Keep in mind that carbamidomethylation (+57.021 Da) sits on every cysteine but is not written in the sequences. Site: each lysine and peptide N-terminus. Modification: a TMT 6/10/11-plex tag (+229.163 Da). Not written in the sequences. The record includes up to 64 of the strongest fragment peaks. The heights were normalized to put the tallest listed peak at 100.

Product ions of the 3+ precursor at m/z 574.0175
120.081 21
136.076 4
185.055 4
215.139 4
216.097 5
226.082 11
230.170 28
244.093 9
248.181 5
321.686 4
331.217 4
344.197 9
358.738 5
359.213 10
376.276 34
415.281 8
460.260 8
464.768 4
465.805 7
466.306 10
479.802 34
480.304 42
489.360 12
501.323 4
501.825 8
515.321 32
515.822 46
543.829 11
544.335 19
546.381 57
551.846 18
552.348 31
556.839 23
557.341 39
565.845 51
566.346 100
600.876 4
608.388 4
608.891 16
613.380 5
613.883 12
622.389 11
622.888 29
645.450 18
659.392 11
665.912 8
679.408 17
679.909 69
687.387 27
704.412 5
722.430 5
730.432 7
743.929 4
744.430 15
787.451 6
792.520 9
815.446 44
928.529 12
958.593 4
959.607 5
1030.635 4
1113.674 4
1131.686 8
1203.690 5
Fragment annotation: y1 +K (376.276); y2 +L (489.360); y3 +G (546.381); y4 +V (645.450); y5 +F (792.520); b1 +E (359.213); b2 +T (460.260); b4 +NI (687.387); b5 +Q (815.446); b6 +L (928.529); y9-NH3++ (622.389); a1 (331.217); a4 (659.392); a5 (787.451); immonium F (120.081); intact tag (230.170)
ID: ETNIQLFVGLK, 99%
Theoretical neutral mass: 1719.0337 Da | Explained intensity: 29% | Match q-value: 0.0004 | Species: Homo sapiens

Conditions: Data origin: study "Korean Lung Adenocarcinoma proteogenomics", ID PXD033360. Material from Homo sapiens was analysed. Sample conditions: material: lung tissue; clinical group: never-smoker lung adenocarcinoma without EGFR or ALK alteration; extract: tryptic peptides, high-pH reversed-phase fraction, global proteome; fraction: 17. Protease: trypsin. MS2 spectra: HCD, acquired on Q Exactive.